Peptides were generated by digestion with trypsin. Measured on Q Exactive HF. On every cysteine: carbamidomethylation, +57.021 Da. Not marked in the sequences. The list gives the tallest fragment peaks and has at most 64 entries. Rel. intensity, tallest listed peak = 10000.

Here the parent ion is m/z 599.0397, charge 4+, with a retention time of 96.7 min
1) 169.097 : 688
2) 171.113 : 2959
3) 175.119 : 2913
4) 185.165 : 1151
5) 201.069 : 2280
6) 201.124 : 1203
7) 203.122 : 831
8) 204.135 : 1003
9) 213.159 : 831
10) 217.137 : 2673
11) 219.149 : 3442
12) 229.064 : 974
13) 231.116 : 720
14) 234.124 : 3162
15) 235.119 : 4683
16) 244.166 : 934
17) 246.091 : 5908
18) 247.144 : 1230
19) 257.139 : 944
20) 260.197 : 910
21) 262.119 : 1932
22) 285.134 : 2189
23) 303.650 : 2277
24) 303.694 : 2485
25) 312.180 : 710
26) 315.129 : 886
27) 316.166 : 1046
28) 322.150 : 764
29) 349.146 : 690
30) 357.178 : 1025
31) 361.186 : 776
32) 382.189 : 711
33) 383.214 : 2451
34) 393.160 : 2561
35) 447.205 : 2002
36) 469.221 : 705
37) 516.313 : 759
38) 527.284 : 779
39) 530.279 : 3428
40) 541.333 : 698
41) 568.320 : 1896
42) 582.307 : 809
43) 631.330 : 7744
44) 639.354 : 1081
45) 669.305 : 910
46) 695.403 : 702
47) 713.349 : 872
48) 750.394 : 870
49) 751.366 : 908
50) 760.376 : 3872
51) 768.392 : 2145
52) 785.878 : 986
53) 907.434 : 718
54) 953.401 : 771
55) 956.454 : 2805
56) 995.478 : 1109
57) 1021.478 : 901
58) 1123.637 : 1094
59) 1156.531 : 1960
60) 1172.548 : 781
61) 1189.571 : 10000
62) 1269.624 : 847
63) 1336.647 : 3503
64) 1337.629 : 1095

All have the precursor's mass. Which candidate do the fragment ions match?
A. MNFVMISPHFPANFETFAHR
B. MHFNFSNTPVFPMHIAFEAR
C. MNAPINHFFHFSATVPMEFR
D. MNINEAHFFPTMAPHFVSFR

MNFVMISPHFPANFETFAHR, listed as A.

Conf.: near certain
Peaks accounted for: y10 at 1189.571 | y5 at 631.330 | b2 at 246.091 | int(PH) at 235.119 | y6 at 760.376 | y11 at 1336.647 | int(FV-CO) at 219.149 | y4 at 530.279 | int(NF-CO) at 234.124 | y1 at 175.119 | b3 at 393.160 | y3 at 383.214 | int(HF) at 285.134 | int(NF) at 262.119 | int(FV) at 247.144 | int(IS) at 201.124 | y5++ at 316.166 | y13++ at 785.878 | b2-NH3 at 229.064 | int(HF-CO) at 257.139 | y8 at 1021.478 | int(VM-CO) at 203.122 | y10-NH3 at 1172.548 | int(NFV) at 361.186 | int(SPH) at 322.150 | int(VM) at 231.116 | y7 at 907.434 | int(PHF) at 382.189 | y2 at 312.180 | int(SPHF) at 469.221 | int(PA) at 169.097
Further peaks fit a co-eluting peptide: LGADAVIAEGMEAGGHIGK (3+, m/z 599.30): b2 at 171.113 | y2 at 204.135 | b4 at 357.178 | b6 at 527.284 | y6 at 568.320 | y7 at 639.354 | y10 at 956.454 | y12 at 1156.531 | y13 at 1269.624